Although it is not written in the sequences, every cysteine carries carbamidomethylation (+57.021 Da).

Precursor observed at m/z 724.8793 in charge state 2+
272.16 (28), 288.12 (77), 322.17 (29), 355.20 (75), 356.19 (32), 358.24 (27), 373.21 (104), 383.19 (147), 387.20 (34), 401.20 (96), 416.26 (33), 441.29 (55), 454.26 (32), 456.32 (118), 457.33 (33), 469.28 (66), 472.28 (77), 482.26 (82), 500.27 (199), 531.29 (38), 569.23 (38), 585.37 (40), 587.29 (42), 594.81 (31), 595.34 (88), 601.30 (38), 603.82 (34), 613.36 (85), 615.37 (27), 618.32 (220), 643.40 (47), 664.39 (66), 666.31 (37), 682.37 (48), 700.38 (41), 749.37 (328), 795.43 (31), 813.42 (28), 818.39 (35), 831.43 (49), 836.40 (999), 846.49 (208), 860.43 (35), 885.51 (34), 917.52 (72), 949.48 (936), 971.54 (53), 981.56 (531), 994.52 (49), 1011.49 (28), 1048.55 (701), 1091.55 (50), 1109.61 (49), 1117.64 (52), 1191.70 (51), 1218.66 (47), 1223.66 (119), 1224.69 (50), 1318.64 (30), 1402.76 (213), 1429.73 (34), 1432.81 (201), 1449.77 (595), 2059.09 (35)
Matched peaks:
272.16,int TGI
288.12,b3
373.21,a4
383.19,b4-H2O
401.20,b4
416.26,y4
472.28,a5
482.26,b5-H2O
500.27,b5
531.29,y5
585.37,a6
595.34,b6-H2O
613.36,b6
618.32,y6
749.37,y7
813.42,b8-H2O
818.39,y8-H2O
831.43,b8
836.40,y8
949.48,y9
1048.55,y10
1218.66,y12
Likeliest peptide: ETGIVLSMSDGIAR (very strong, 99%)
Modified residues: none; Monoisotopic mass: 1447.7341 Da; Share of listed intensity explained: 56%; Source protein: ATP synthase subunit alpha (atp1, A0A222AK68); Specificity: one end was not made by the enzyme; Stretches of unproven order: E1-T2, G11-R14

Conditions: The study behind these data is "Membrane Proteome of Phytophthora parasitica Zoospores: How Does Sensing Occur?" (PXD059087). Organism: Phytophthora nicotianae. Conditions of this sample: material: zoospore flagella membrane fraction; time: zoospore stage; medium: V8 liquid medium, then 2% water agar for 7 days, zoospores released in water; extract: membrane-enriched (Mem-PER), SDS-PAGE gel band in-gel tryptic digest. Proteolytic enzyme: trypsin. Instrument of acquisition: timsTOF Pro.